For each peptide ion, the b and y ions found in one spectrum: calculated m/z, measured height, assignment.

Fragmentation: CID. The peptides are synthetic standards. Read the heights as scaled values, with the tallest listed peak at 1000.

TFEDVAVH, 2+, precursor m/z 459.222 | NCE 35
156.077: 30 <y1>
249.123: 370 <b2>
255.145: 20 <y2>
326.182: 80 <y3>
378.166: 70 <b3>
408.698: 70 <y7^2+>
425.251: 60 <y4>
493.193: 30 <b4>
540.278: 180 <y5>
592.261: 30 <b5>
663.298: 10 <b6>
669.320: 1000 <y6>
762.367: 10 <b7>
816.389: 10 <y7>

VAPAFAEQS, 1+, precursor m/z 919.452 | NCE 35
486.271: 60 <b5>
557.308: 100 <b6>
581.257: 50 <y5>
686.351: 250 <b7>
749.346: 1000 <y7>
814.409: 530 <b8>

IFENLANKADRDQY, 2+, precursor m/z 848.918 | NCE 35
261.160: 50 <b2>
310.140: 40 <y2>
390.202: 50 <b3>
425.167: 100 <y3>
501.274: 20 <b9^2+>
504.245: 130 <b4>
505.239: 50 <y8^2+>
540.757: 40 <y9^2+>
558.788: 50 <b10^2+>
581.268: 520 <y4>
597.299: 50 <y10^2+>
617.329: 120 <b5>
636.838: 240 <b11^2+>
654.321: 290 <y11^2+>
688.366: 80 <b6>
694.352: 720 <b12^2+>
696.295: 320 <y5>
718.842: 240 <y12^2+>
758.381: 640 <b13^2+>
767.332: 1000 <y6>
792.376: 380 <y13^2+>
802.409: 80 <b7>
895.427: 300 <y7>
930.504: 40 <b8>
1001.541: 150 <b9>
1009.470: 580 <y8>
1080.507: 710 <y9>
1116.568: 340 <b10>
1193.591: 150 <y10>
1272.670: 50 <b11>
1307.634: 110 <y11>
1387.696: 210 <b12>
1436.676: 80 <y12>

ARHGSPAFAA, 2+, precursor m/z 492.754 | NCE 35
161.092: 20 <y2>
228.146: 20 <b2>
308.160: 30 <y3>
339.178: 40 <b7^2+>
365.204: 10 <b3>
412.712: 710 <b8^2+>
422.226: 20 <b4>
448.230: 1000 <b9^2+>
457.236: 30 <y9^2+>
476.250: 100 <y5>
509.258: 100 <b5>
563.282: 20 <y6>
620.304: 10 <y7>
677.348: 100 <b7>
757.363: 30 <y8>
824.416: 100 <b8>

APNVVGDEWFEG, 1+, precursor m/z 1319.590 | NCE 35
382.208: 20 <b4>
481.277: 50 <b5>
538.298: 60 <b6>
653.325: 230 <b7>
782.299: 280 <y6>
839.321: 90 <y7>
938.389: 270 <y8>
968.447: 530 <b9>
1037.457: 90 <y9>
1115.516: 810 <b10>
1151.500: 120 <y10>
1244.558: 1000 <b11>
1248.553: 110 <y11>

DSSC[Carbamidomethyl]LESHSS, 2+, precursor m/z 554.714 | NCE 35
193.082: 60 <y2>
203.066: 140 <b2>
273.611: 30 <y5^2+>
290.098: 30 <b3>
330.141: 140 <y3>
410.169: 230 <y7^2+>
417.173: 660 <y4>
450.129: 180 <b4>
453.685: 1000 <y8^2+>
458.677: 210 <b8^2+>
497.201: 140 <y9^2+>
502.193: 670 <b9^2+>
546.215: 970 <y5>
563.213: 120 <b5>
659.299: 720 <y6>
692.256: 290 <b6>
779.288: 180 <b7>
819.330: 420 <y7>
906.362: 520 <y8>
916.346: 280 <b8>
1003.379: 70 <b9>

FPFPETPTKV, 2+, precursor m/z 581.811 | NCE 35
245.128: 330 <b2>
246.181: 120 <y2>
347.229: 20 <y3>
386.216: 160 <y7^2+>
392.197: 350 <b3>
444.282: 130 <y4>
459.750: 870 <y8^2+>
489.250: 10 <b4>
508.277: 310 <y9^2+>
523.271: 130 <b9^2+>
545.329: 150 <y5>
618.292: 80 <b5>
674.372: 60 <y6>
719.340: 130 <b6>
771.425: 1000 <y7>
917.440: 400 <b8>
918.493: 620 <y8>
1015.546: 30 <y9>
1045.535: 70 <b9>

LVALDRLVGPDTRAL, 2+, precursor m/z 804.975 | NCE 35
460.288: 710 <y4>
549.325: 290 <y10^2+>
668.409: 40 <b6>
672.367: 30 <y6>
698.899: 20 <y13^2+>
703.909: 130 <b13^2+>
729.389: 100 <y7>
739.428: 50 <b14^2+>
748.433: 210 <y14^2+>
781.493: 20 <b7>
828.457: 40 <y8>
880.561: 90 <b8>
937.583: 40 <b9>
941.541: 40 <y9>
1149.663: 1000 <b11>

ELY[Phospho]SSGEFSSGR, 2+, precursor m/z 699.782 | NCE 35
232.140: 60 <y2>
243.134: 10 <b2>
319.172: 220 <y3>
370.172: 50 <y7^2+>
406.204: 650 <y4>
457.204: 10 <y9^2+>
486.164: 50 <b3>
553.273: 1000 <y5>
573.196: 30 <b4>
578.719: 220 <y10^2+>
635.261: 60 <y11^2+>
660.228: 50 <b5>
682.315: 400 <y6>
739.337: 460 <y7>
826.369: 330 <y8>
846.292: 80 <b7>
913.401: 420 <y9>
993.360: 50 <b8>
1080.392: 20 <b9>
1156.431: 140 <y10>
1224.446: 10 <b11>

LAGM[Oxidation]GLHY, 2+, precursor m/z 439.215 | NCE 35
182.081: 170 <y1>
185.128: 260 <b2>
242.150: 30 <b3>
318.644: 10 <y5^2+>
319.140: 90 <y2>
347.155: 80 <y6^2+>
348.679: 140 <b7^2+>
382.673: 80 <y7^2+>
389.185: 70 <b4>
432.224: 10 <y3>
489.246: 120 <y4>
559.291: 50 <b6>
636.281: 40 <y5>
693.302: 1000 <y6>
696.350: 60 <b7>
764.340: 230 <y7>

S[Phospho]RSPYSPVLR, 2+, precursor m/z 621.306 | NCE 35
175.119: 30 <y1>
288.203: 40 <y2>
324.107: 110 <b2>
367.713: 20 <y6^2+>
387.271: 20 <y3>
411.139: 110 <b3>
416.240: 30 <y7^2+>
428.173: 30 <b7^2+>
459.756: 10 <y8^2+>
477.708: 20 <b8^2+>
484.324: 230 <y4>
508.192: 120 <b4>
534.250: 50 <b9^2+>
537.806: 1000 <y9^2+>
571.356: 590 <y5>
671.255: 20 <b5>
734.420: 10 <y6>
758.287: 80 <b6>
831.472: 250 <y7>
918.504: 350 <y8>
954.408: 40 <b8>
1067.492: 90 <b9>

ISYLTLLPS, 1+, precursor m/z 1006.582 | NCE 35
429.271: 20 <y4>
578.318: 30 <b5>
691.403: 360 <b6>
804.487: 1000 <b7>
901.539: 40 <b8>

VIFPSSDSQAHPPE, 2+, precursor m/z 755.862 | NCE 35
342.166: 60 <y3>
360.228: 50 <b3>
479.225: 20 <y4>
527.725: 10 <y10^2+>
550.262: 10 <y5>
576.252: 460 <y11^2+>
631.345: 10 <b6>
649.786: 1000 <y12^2+>
682.336: 30 <b13^2+>
706.328: 20 <y13^2+>
746.372: 40 <b7>
765.353: 20 <y7>
880.380: 20 <y8>
967.412: 20 <y9>
1032.500: 20 <b10>
1054.444: 20 <y10>
1151.496: 350 <y11>
1169.559: 40 <b11>
1298.565: 60 <y12>

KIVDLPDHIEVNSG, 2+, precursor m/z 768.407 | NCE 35
242.186: 20 <b2>
277.114: 40 <y3>
341.255: 70 <b3>
376.183: 30 <y4>
456.282: 220 <b4>
459.756: 10 <b8^2+>
484.228: 10 <y9^2+>
505.225: 40 <y5>
516.298: 100 <b9^2+>
569.366: 310 <b5>
580.819: 140 <b10^2+>
618.309: 50 <y6>
630.353: 200 <b11^2+>
647.817: 10 <y12^2+>
666.419: 60 <b6>
687.375: 650 <b12^2+>
704.359: 1000 <y13^2+>
730.891: 510 <b13^2+>
755.368: 80 <y7>
781.445: 60 <b7>
870.395: 20 <y8>
918.504: 110 <b8>
967.448: 460 <y9>
1031.588: 270 <b9>
1080.532: 300 <y10>
1160.631: 190 <b10>
1195.559: 100 <y11>
1259.699: 170 <b11>
1294.627: 80 <y12>
1407.711: 50 <y13>